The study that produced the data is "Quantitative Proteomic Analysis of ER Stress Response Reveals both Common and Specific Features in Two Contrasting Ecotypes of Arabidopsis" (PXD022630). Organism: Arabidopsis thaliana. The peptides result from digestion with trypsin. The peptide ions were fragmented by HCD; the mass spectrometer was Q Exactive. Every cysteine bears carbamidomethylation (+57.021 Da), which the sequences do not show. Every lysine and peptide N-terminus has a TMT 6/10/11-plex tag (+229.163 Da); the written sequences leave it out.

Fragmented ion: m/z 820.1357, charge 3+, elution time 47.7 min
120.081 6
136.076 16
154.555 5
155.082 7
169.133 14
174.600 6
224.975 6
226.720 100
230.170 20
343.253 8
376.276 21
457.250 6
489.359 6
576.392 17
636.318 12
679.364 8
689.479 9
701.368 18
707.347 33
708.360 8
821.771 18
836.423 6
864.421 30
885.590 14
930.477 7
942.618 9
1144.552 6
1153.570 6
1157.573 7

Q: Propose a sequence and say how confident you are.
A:
- LDENYPPVYPVGPVLSLK: very high, 99%

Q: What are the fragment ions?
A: 136.08 [imm. Y], 230.17 [intact tag], 343.25 [b(1)], 376.28 [y(1)], 457.25 [internal-YPPV], 489.36 [y(2)], 576.39 [y(3)], 689.48 [y(4)], 701.37 [b(4)], 836.42 [a(5)], 864.42 [b(5)], 885.59 [y(6)], 942.62 [y(7)]